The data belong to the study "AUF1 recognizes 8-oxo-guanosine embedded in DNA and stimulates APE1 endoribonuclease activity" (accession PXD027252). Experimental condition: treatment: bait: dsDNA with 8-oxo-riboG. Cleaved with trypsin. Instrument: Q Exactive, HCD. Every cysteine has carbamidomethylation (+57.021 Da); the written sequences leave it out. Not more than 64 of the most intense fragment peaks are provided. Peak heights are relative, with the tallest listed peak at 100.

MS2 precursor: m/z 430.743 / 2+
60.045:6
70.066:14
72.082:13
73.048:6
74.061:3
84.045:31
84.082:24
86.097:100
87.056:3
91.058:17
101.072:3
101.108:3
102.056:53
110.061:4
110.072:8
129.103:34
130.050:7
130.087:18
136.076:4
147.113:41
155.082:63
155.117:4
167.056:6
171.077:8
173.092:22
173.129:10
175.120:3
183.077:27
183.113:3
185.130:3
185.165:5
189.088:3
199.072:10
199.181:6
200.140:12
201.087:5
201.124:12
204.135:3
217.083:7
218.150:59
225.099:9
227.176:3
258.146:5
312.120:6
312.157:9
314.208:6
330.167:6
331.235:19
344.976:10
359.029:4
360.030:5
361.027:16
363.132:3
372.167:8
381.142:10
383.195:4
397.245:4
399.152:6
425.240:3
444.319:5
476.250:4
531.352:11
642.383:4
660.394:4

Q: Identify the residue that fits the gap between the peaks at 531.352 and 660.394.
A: They sit 129.042 apart, and that matches glutamate (E) (residue mass 129.043).

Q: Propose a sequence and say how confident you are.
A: EAESLIAK
Est. probability: 0.99

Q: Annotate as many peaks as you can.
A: y1 (147.113), y2 (218.150), y3 (331.235), y4 (444.319), y5 (531.352), y6 (660.394), b2 (201.087), y1-H2O (129.103), y1-NH3 (130.087), y2-H2O (200.140), y2-NH3 (201.124), y3-NH3 (314.208), y6-H2O (642.383), b2-H2O (183.077), b3-H2O (312.120), b4-H2O (399.152), a1 (102.056), a2 (173.092), internal-IA (185.130), internal-ES-CO (189.088), internal-ES-H2O (199.072), internal-LI-CO (199.181), internal-ES (217.083), internal-LI (227.176), internal-ESL-H2O (312.157), internal-ESL (330.167), imm S (60.045), imm E-H2O (84.045), imm K-NH3 (84.082), imm L/I (86.097), imm K (101.108)

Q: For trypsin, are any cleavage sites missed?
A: Zero missed sites.